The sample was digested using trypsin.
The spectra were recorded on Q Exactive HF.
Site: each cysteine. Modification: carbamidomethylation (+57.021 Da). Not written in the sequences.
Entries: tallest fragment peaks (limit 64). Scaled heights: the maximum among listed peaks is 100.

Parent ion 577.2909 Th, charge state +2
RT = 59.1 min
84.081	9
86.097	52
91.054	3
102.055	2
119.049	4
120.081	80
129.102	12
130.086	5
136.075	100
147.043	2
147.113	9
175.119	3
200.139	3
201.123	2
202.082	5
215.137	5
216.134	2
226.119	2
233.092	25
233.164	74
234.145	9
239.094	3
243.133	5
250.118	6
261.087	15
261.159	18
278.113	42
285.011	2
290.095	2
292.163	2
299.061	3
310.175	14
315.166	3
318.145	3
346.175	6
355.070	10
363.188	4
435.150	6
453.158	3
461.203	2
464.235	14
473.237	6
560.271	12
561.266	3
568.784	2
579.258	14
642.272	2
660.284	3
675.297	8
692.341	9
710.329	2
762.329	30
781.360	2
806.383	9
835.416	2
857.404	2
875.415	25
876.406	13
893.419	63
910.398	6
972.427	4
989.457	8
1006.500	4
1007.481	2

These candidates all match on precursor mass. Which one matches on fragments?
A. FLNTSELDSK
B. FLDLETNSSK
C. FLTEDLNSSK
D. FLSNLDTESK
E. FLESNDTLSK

Answer: D
Ion types: b and y; matched: 6 for A, 6 for B, 6 for C, 11 for D and 6 for E.

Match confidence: 99%
Fragment ions:
| m/z | ion |
|---|---|
| 120.081 | imm F |
| 233.164 | a2+ |
| 893.419 | y8+ |
| 86.097 | imm L/I |
| 875.415 | y8-H2O+ |
| 261.159 | b2+ |
| 579.258 | y5+ |
| 464.235 | y4+ |
| 876.406 | y8-NH3+ |
| 129.102 | y1-H2O+ |
| 234.145 | y2+ |
| 147.113 | y1+ |
| 692.341 | y6+ |
| 806.383 | y7+ |
| 84.081 | imm K-NH3 |
| 989.457 | b9-H2O+ |
| 130.086 | y1-NH3+ |
| 202.082 | int SN |
| 1006.500 | y9+ |
| 363.188 | y3+ |
| 315.166 | int LSN |
| 201.123 | int LS |
| 216.134 | y2-H2O+ |
| 1007.481 | b9+ |
| 102.055 | imm E |
| 568.784 | parent-NH3++ |